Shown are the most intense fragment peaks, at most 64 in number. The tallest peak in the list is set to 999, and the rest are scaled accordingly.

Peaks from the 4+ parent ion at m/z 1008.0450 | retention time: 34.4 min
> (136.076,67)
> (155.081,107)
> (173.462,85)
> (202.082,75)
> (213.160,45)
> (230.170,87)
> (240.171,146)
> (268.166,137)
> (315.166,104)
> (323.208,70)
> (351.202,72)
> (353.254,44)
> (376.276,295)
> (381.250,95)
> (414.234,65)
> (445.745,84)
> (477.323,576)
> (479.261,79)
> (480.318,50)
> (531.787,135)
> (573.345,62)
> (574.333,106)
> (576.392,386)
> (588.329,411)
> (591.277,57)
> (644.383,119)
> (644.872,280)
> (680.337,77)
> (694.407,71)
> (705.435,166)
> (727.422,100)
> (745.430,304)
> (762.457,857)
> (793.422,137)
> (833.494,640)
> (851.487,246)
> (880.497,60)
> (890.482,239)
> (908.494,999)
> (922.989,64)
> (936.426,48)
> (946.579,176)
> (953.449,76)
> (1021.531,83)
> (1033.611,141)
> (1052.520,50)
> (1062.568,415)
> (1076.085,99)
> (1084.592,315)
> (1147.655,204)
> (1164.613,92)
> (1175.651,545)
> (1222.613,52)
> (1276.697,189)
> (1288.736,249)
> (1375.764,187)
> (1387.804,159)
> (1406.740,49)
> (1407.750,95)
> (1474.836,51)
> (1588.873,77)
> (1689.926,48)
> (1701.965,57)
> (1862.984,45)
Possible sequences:
1) (tmt)-TELATYPGIIVSNIC(cam)PGPVQSNIVENSLAGEVTK(tmt): 0.99
Modifications: a TMT 6/10/11-plex tag on the N-terminus, carbamidomethylation on C15 and a TMT 6/10/11-plex tag on K34 | Molecular formula: C172[13C]8H296N42[15N]2O57S | Calculated mass: 4028.1546 Da | Precursor error: -0.9 ppm | Bond coverage: 24 of 33
Assignments: b6 at 908.49, y5 at 762.46, y6 at 833.49, y2 at 477.32, b9 at 1175.65, b8 at 1062.57, y3 at 576.39, y19++ at 1084.59, b5 at 745.43, y1 at 376.28, b10 at 1288.74, b6-H2O at 890.48, y9 at 1147.66, y10 at 1276.70, y11 at 1375.76, y7 at 946.58, y4 at 705.44, b11 at 1387.80, y8 at 1033.61, internal-PGI at 268.17, b4 at 644.38, internal-PG at 155.08, y9++ at 574.33, internal-SNI at 315.17, b5-H2O at 727.42, y19-NH3++ at 1076.09, internal-PGII at 381.25, y20++ at 1164.61, whole tag at 230.17, internal-PGPVQ at 479.26, b13 at 1588.87, internal-SN at 202.08, internal-PGPV at 351.20, imm. Y at 136.08, internal-IVSN at 414.23, b3 at 573.35, a6 at 880.50, b14 at 1701.97, b12 at 1474.84, internal-PGIIV at 480.32, y14 at 1689.93, internal-IV at 213.16

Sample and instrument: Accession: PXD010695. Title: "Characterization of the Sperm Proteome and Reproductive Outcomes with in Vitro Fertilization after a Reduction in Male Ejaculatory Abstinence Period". organism=Homo sapiens. Sample details: material: sperm from semen; clinical group: normal. Proteins were cut into peptides with trypsin. Spectra from Orbitrap Fusion, fragmentation method HCD.